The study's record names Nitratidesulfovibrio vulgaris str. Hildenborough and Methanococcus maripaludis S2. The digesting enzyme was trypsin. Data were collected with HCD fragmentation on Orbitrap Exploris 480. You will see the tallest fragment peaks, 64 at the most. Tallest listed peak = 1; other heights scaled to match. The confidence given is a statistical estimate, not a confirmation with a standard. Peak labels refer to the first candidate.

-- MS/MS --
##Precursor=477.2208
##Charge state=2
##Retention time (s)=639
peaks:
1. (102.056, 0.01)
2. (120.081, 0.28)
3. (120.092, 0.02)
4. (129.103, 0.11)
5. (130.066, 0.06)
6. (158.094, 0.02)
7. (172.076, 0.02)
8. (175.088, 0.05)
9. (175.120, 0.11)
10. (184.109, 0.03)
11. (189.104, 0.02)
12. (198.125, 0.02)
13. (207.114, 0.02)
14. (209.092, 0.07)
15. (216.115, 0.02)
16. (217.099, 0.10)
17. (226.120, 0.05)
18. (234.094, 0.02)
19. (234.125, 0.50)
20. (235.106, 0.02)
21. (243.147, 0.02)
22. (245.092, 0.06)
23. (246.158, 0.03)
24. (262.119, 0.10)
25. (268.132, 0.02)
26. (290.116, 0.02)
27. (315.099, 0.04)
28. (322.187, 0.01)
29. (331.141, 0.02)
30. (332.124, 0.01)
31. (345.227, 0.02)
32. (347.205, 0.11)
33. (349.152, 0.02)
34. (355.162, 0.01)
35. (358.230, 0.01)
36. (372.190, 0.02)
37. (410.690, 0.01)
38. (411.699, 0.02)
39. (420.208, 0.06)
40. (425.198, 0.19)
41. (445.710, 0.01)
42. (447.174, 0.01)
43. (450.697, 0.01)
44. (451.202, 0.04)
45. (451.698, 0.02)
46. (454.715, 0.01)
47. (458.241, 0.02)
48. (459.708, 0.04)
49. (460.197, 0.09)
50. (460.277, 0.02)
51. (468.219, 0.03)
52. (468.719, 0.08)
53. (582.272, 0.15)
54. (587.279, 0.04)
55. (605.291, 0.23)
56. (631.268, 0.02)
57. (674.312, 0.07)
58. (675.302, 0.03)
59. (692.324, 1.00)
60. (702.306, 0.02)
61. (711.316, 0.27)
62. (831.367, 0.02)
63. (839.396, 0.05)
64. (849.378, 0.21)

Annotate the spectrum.
175.120 = y1 | 246.158 = y2 | 347.205 = y3 | 605.291 = y5 | 692.324 = y6 | 839.396 = y7 | 262.119 = b2 | 349.152 = b3 | 158.094 = y1-NH3 | 458.241 = y4-H2O | 587.279 = y5-H2O | 674.312 = y6-H2O | 675.302 = y6-NH3 | 245.092 = b2-NH3 | 331.141 = b3-H2O | 332.124 = b3-NH3 | 234.125 = a2 | 468.219 = parent-H2O^2+ | 207.114 = int. FS-CO | 217.099 = int. FS-H2O | 235.106 = int. FS | 447.174 = int. SEET | 102.056 = Imm-E | 120.081 = Imm-F

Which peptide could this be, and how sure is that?
NFSEETAR (almost certain)

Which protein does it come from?
ATP-dependent zinc metalloprotease FtsH (ftsH, Q72CK5, Nitratidesulfovibrio vulgaris), residues 535 to 542.

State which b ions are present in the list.
b2 and b3.